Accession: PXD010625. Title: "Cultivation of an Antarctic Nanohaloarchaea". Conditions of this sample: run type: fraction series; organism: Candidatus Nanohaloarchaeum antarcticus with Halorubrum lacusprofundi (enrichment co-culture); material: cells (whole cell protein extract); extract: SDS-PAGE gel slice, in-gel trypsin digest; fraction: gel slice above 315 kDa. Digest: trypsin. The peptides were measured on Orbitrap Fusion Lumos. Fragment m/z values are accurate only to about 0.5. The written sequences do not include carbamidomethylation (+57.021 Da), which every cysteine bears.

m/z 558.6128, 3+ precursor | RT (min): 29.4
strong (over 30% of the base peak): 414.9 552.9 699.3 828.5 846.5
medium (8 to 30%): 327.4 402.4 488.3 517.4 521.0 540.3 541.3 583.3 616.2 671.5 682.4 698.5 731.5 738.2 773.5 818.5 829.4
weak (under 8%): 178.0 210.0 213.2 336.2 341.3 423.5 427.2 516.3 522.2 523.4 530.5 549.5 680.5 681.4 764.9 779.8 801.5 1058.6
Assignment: QADREVFPDVDVQR
Reliability: very high
Formula: C71H112N22O25
Error: -0.2 ppm
Intensity explained: 74%
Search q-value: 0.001
Observed mass: 1672.817 Da
Fragment matches: 402.4 is y3, 517.4 is y4, 731.5 is y6, 828.5 is y7, 414.9 is y7 2+, 488.3 is y8 2+, 680.5 is y11 2+, 738.2 is y12 2+, 773.5 is y13 2+, 516.3 is y13 3+, 699.3 is b6, 846.5 is b7, 1058.6 is b9, 583.3 is b5-NH3, 681.4 is b6-H2O, 682.4 is b6-NH3, 521.0 is b9-H2O 2+, 818.5 is a7, 671.5 is y11-H2O 2+ or a6, 552.9 is parent-H2O 3+, 829.4 is y7 M+1